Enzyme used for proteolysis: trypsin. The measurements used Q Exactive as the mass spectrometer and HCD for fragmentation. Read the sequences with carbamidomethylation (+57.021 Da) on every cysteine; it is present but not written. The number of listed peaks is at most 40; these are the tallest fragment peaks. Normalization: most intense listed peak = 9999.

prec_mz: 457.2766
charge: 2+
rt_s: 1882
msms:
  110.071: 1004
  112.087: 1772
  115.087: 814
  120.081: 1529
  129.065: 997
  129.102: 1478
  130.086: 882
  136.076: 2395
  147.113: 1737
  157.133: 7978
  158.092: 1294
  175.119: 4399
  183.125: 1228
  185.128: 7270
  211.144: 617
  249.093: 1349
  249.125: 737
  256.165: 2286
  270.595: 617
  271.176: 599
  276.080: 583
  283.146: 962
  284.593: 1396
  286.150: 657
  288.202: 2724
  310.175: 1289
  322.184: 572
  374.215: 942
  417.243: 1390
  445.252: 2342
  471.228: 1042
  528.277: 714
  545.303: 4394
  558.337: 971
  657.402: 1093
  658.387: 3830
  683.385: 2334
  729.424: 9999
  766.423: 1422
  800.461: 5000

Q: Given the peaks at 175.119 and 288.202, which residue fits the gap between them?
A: For a gap of 113.083, the match is leucine or isoleucine (L/I), with residue mass 113.084.

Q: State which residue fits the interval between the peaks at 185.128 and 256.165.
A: Between the peaks lies a gap of 71.037, matching alanine (A), for which the residue mass is 71.037.

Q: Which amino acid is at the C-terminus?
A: Arginine, i.e. R.

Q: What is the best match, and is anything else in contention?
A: LAALQELR (0.98)

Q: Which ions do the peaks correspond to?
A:
112.087: imm. R-NH3
157.133: a2
158.092: y1-NH3
175.119: y1
185.128: b2
256.165: b3
271.176: y2-NH3
288.202: y2
417.243: y3
528.277: y4-NH3
545.303: y4
658.387: y5
729.424: y6
800.461: y7

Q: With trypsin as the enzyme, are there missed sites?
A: There are none.